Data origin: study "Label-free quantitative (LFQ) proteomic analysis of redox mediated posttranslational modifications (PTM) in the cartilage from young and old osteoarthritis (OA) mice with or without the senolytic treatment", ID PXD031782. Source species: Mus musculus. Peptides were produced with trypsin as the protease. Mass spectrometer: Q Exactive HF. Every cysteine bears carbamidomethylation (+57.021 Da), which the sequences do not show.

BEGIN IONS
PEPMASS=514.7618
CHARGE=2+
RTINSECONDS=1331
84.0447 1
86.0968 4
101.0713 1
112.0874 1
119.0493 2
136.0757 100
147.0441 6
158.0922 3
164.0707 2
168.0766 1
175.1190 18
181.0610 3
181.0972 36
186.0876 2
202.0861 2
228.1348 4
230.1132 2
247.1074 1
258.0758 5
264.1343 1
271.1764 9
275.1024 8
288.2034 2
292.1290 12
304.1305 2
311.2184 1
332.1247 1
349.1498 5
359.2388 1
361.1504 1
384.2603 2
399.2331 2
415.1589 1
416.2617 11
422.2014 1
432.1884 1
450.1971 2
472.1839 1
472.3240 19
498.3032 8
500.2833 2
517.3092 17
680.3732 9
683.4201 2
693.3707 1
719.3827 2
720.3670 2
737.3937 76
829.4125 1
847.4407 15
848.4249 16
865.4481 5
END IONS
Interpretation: YQGYTGALR [confident]
Elemental formula: C46H69N13O14
Precursor mass error: +0.3 ppm
Share of listed intensity explained: 76%
Bond coverage: 8 of 8
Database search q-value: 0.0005
Protein: Lactotransferrin (Ltf, P08071)
Residues: 541-549
Residues the ladder does not order: none
Fragment assignments: Imm-Q-NH3 (84.0447), Imm-L/I (86.0968), Imm-Q (101.0713), Imm-R-NH3 (112.0874), Imm-Y (136.0757), y1-NH3+ (158.0922), y1+ (175.1190), int(QG) (186.0876), int(TGA) (230.1132), a2+ (264.1343), y2-NH3+ (271.1764), b2-NH3+ (275.1024), y2+ (288.2034), b2+ (292.1290), b3-NH3+ (332.1247), b3+ (349.1498), y3+ (359.2388), y4-NH3+ (399.2331), y4+ (416.2617), int(QGYT) (450.1971), y5-NH3+ (500.2833), y5+ (517.3092), y6+ (680.3732), y7-H2O+ (719.3827), y7-NH3+ (720.3670), y7+ (737.3937), y8-H2O+ (847.4407), y8-NH3+ (848.4249), y8+ (865.4481)